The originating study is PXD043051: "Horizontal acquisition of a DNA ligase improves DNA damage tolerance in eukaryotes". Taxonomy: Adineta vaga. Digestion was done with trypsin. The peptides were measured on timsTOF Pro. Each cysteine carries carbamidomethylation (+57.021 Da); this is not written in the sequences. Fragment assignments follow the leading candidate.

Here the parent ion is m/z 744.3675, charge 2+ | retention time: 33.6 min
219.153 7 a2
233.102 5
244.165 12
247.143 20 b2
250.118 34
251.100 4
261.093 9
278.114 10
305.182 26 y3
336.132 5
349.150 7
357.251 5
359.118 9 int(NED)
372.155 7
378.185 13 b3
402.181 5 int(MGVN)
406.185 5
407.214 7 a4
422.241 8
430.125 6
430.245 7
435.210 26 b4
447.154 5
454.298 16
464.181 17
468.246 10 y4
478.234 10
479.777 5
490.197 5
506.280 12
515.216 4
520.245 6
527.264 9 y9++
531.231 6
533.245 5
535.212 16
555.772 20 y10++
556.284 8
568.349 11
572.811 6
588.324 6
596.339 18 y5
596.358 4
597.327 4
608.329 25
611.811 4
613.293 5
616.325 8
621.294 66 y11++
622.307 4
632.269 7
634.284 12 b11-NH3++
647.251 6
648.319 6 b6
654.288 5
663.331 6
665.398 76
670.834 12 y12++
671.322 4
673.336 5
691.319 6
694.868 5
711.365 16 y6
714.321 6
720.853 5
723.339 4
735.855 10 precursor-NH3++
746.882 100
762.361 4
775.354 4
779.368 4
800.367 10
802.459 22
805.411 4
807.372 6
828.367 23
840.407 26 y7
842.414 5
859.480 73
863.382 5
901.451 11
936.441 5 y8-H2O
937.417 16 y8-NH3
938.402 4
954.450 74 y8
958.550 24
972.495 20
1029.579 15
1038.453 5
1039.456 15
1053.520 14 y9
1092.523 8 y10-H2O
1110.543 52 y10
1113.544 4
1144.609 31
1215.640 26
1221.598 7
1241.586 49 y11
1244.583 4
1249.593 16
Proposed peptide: FVMGVNEDKYTGK (0.99)
Molecular formula: C66H102N16O21S
Precursor error: +5.3 ppm
Share of listed intensity explained: 37%
Specificity: one end was not made by the enzyme